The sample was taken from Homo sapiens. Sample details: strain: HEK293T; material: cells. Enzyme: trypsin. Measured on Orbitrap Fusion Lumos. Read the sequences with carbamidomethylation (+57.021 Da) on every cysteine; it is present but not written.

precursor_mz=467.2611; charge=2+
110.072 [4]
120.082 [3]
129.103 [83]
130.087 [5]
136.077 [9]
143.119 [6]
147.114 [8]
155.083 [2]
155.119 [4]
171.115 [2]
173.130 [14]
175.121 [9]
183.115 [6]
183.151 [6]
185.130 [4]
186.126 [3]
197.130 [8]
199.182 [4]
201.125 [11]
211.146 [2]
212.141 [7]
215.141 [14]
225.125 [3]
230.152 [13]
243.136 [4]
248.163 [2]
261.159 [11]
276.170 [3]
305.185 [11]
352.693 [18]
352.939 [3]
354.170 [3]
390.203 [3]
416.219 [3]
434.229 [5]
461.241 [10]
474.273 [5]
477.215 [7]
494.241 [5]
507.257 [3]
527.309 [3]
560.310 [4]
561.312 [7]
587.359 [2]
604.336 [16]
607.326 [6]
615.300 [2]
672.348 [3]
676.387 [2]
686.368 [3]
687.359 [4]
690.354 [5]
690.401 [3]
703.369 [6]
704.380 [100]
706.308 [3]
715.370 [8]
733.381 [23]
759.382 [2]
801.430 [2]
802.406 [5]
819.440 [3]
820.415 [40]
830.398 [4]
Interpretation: KGWKEGTK
Confidence: 90%
Modifications: none; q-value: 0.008; Observed mass: 932.508 Da
Explained peaks: 147.11 y1, 248.16 y2, 305.19 y3, 434.23 y4, 186.13 b2, 686.37 b6, 129.10 y1-H2O, 130.09 y1-NH3, 230.15 y2-H2O, 416.22 y4-H2O
Further peaks fit a co-eluting peptide: ELEVAEGGK, charge 2, m/z 466.24; its peaks: 243.14 b2, 261.16 y3, 390.20 y4, 461.24 y5, 560.31 y6